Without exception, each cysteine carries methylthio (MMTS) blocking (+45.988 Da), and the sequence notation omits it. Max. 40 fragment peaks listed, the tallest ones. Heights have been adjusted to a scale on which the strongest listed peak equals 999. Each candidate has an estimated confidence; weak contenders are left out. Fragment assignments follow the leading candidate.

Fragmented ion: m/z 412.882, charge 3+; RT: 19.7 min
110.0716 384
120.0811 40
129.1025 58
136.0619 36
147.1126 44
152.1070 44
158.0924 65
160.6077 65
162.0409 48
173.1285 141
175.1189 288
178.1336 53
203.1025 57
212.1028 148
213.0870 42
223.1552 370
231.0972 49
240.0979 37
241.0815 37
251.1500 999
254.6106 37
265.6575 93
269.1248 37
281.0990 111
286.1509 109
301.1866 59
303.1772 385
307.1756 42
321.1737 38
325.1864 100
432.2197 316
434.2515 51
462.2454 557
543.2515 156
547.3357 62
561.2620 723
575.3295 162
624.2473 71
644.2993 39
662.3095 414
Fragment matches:
mz,ion
175.12,y1 +R
303.18,y2 +Q
432.22,y3 +E
561.26,y4 +E
662.31,y5 +T
251.15,b2 +HL
462.25,b4 +PN
575.33,b5 +L
158.09,y1-NH3
286.15,y2-NH3
543.25,y4-H2O
644.30,y5-H2O
223.16,a2
434.25,a4
547.34,a5
203.10,int. TE-CO
212.10,int. PN
213.09,int. TE-H2O
231.10,int. TE
325.19,int. LPN
110.07,immonium H
Sequence: HLPNLTEEQR [high, 99%]
Modified residues: none | Explained intensity: 83% | Backbone bonds with an ion: 7 of 9 | Neutral mass: 1235.624 Da | Termini: one end was not made by the enzyme

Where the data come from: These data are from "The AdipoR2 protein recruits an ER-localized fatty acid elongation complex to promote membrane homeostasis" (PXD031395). Species listed for the study: Caenorhabditis elegans and Homo sapiens. Sample details: strain: HEK293; material: cells; extract: anti-HA immunoprecipitate; method: Q Exactive HF, HCD. Digestion was done with trypsin. Fragmented using HCD.